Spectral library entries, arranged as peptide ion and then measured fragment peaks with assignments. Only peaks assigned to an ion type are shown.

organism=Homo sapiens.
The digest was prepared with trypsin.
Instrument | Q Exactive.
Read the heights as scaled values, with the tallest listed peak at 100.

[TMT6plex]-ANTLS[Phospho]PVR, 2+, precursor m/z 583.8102
mz:112.087 | I:6.54 | label:Imm-R-NH3
mz:158.092 | I:9.05 | label:y1-NH3
mz:169.133 | I:7.71 | label:PV-CO internal
mz:175.118 | I:55.61 | label:y1
mz:197.128 | I:4.77 | label:PV internal
mz:230.169 | I:41.99 | label:intact tag
mz:257.160 | I:3.05 | label:y2-NH3
mz:273.211 | I:9.83 | label:a1
mz:301.206 | I:18.10 | label:b1
mz:354.212 | I:9.55 | label:y3-NH3
mz:371.239 | I:27.78 | label:y3
mz:387.254 | I:3.82 | label:a2
mz:415.249 | I:19.85 | label:b2
mz:440.259 | I:4.66 | label:y4-H3PO4
mz:488.301 | I:12.05 | label:a3
mz:498.285 | I:6.67 | label:b3-H2O
mz:516.296 | I:31.06 | label:b3
mz:534.820 | I:100.00 | label:parent-H3PO4 2+
mz:553.342 | I:5.55 | label:y5-H3PO4
mz:601.386 | I:4.69 | label:a4
mz:629.380 | I:10.32 | label:b4
mz:654.391 | I:5.22 | label:y6-H3PO4
mz:698.401 | I:25.96 | label:b5-H3PO4
mz:768.433 | I:9.03 | label:y7-H3PO4
mz:795.455 | I:6.69 | label:b6-H3PO4
mz:894.519 | I:3.50 | label:b7-H3PO4
P(correct): 0.99

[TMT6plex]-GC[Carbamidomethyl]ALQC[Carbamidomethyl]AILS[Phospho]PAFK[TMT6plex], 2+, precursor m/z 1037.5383
mz:230.169 | I:100.00 | label:intact tag
mz:376.275 | I:28.10 | label:y1
mz:419.227 | I:16.72 | label:a2
mz:447.221 | I:24.45 | label:b2
mz:490.264 | I:16.09 | label:a3
mz:518.256 | I:49.49 | label:b3
mz:523.343 | I:21.70 | label:y2
mz:594.377 | I:8.90 | label:y3
mz:603.348 | I:15.10 | label:a4
mz:631.342 | I:40.13 | label:b4
mz:691.432 | I:62.99 | label:y4
mz:731.407 | I:8.60 | label:a5
mz:759.397 | I:40.54 | label:b5
mz:873.535 | I:24.27 | label:y6-H3PO4
mz:891.433 | I:14.57 | label:a6
mz:919.433 | I:27.41 | label:b6
mz:962.469 | I:17.54 | label:a7
mz:988.544 | I:17.63 | label:parent-H3PO4 2+
mz:990.467 | I:35.89 | label:b7
mz:1057.662 | I:7.77 | label:y8-H3PO4
mz:1075.555 | I:8.59 | label:a8
mz:1103.548 | I:31.32 | label:b8
mz:1216.633 | I:8.79 | label:b9
mz:1285.651 | I:14.61 | label:b10-H3PO4
P(correct): 0.99

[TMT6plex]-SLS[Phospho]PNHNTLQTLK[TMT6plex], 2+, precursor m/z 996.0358
mz:110.071 | I:11.19 | label:Imm-H
mz:230.170 | I:100.00 | label:intact tag
mz:252.109 | I:8.65 | label:NH internal
mz:289.207 | I:16.00 | label:a1
mz:317.201 | I:36.90 | label:b1
mz:376.275 | I:46.60 | label:y1
mz:402.290 | I:15.24 | label:a2
mz:412.274 | I:7.94 | label:b2-H2O
mz:430.285 | I:18.08 | label:b2
mz:489.360 | I:24.98 | label:y2
mz:499.306 | I:68.73 | label:b3-H3PO4
mz:531.777 | I:10.39 | label:b8-H3PO4 2+
mz:590.407 | I:21.76 | label:y3
mz:592.353 | I:7.04 | label:y8 2+
mz:700.457 | I:8.02 | label:y4-H2O
mz:701.438 | I:9.95 | label:y4-NH3
mz:710.400 | I:11.34 | label:b5-H3PO4
mz:718.464 | I:21.60 | label:y4
mz:831.552 | I:17.60 | label:y5
mz:847.461 | I:12.09 | label:b6-H3PO4
mz:932.595 | I:13.37 | label:y6
mz:947.044 | I:43.75 | label:parent-H3PO4 2+
mz:1029.612 | I:8.27 | label:y7-NH3
mz:1046.638 | I:21.29 | label:y7
mz:1183.698 | I:10.90 | label:y8
mz:1394.789 | I:15.15 | label:y10
P(correct): 0.99

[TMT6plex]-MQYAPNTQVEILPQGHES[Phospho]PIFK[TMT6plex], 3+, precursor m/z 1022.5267
mz:110.071 | I:11.21 | label:Imm-H
mz:136.075 | I:3.31 | label:Imm-Y
mz:167.092 | I:5.25 | label:GH-CO internal
mz:195.087 | I:5.89 | label:GH internal
mz:212.102 | I:13.71 | label:PN internal
mz:226.118 | I:6.48 | label:PQ internal
mz:229.118 | I:3.96 | label:VE internal
mz:230.112 | I:4.16 | label:TQ internal
mz:230.170 | I:39.36 | label:intact tag
mz:283.139 | I:7.37 | label:APN internal
mz:295.140 | I:8.33 | label:PNT-H2O internal
mz:306.118 | I:3.52 | label:GHE-H2O internal
mz:313.150 | I:9.38 | label:PNT internal
mz:324.130 | I:3.68 | label:GHE internal
mz:333.216 | I:4.93 | label:a1
mz:361.209 | I:11.66 | label:b1
mz:376.275 | I:21.14 | label:y1
mz:420.198 | I:3.92 | label:PQGH internal
mz:441.208 | I:13.66 | label:PNTQ internal
mz:461.274 | I:4.86 | label:a2
mz:489.267 | I:21.69 | label:b2
mz:523.343 | I:25.32 | label:y2
mz:534.803 | I:3.23 | label:y7-H3PO4 2+
mz:540.278 | I:3.23 | label:PNTQV internal
mz:549.242 | I:4.32 | label:PQGHE internal
mz:624.336 | I:12.22 | label:a3
mz:636.430 | I:3.13 | label:y3
mz:652.331 | I:38.55 | label:b3
mz:669.319 | I:4.28 | label:PNTQVE internal
mz:675.871 | I:4.57 | label:y10-H3PO4 2+
mz:695.374 | I:10.01 | label:a4
mz:723.367 | I:100.00 | label:b4
mz:733.478 | I:31.98 | label:y4
mz:802.498 | I:11.07 | label:y5-H3PO4
mz:931.541 | I:13.95 | label:y6-H3PO4
mz:934.458 | I:10.52 | label:b6
mz:1035.511 | I:8.12 | label:b7
mz:1125.625 | I:5.22 | label:y8-H3PO4
mz:1163.567 | I:10.00 | label:b8
mz:1262.635 | I:3.11 | label:b9
mz:1350.736 | I:8.76 | label:y10-H3PO4
mz:1374.648 | I:3.30 | label:b10-NH3
mz:1391.677 | I:8.78 | label:b10
P(correct): 0.99